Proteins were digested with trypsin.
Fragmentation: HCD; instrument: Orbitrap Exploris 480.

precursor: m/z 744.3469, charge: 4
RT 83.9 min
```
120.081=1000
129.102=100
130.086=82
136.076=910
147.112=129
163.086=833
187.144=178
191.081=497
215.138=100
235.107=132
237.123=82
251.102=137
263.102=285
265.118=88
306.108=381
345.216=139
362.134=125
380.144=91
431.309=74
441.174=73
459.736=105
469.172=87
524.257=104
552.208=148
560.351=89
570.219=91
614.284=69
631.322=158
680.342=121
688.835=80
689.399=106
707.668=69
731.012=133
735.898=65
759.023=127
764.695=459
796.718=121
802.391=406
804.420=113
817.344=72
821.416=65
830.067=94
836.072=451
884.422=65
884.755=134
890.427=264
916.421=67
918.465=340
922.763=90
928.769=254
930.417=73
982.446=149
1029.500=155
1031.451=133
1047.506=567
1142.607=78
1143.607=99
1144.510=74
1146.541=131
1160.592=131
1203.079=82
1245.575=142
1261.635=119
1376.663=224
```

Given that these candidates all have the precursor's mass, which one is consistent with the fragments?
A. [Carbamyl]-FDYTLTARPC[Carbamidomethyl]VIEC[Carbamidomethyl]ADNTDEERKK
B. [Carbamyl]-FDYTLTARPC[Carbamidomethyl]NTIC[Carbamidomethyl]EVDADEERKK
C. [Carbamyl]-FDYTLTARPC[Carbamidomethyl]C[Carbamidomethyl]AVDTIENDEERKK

The answer is C. A count of matched b and y ions gives 18 for A, 18 for B and 27 for C.

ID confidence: 0.90
Ions assigned: 120.081 is F immonium; 129.102 is y_1-H2O; 130.086 is y_1-NH3; 136.076 is Y immonium; 147.112 is y_1; 163.086 is a_1; 187.144 is internal TL-CO; 191.081 is b_1; 215.138 is internal TL; 237.123 is internal YT-CO; 265.118 is internal YT; 306.108 is b_2; 362.134 is internal DYT-H2O; 380.144 is internal DYT; 431.309 is y_3; 441.174 is a_3; 459.736 is y_7 2+; 469.172 is b_3; 524.257 is y_8 2+; 552.208 is b_4-H2O; 560.351 is y_4; 570.219 is b_4; 631.322 is y_10 2+; 688.835 is y_11 2+; 689.399 is y_5; 731.012 is y_18 3+; 764.695 is y_19 3+; 802.391 is y_20 3+; 804.420 is y_6; 836.072 is y_21 3+; 890.427 is y_22 3+; 918.465 is y_7; 928.769 is y_23 3+; 982.446 is y_16 2+; 1029.500 is y_8-H2O; 1047.506 is y_8; 1146.541 is y_19 2+; 1160.592 is y_9; 1203.079 is y_20 2+; 1261.635 is y_10; 1376.663 is y_11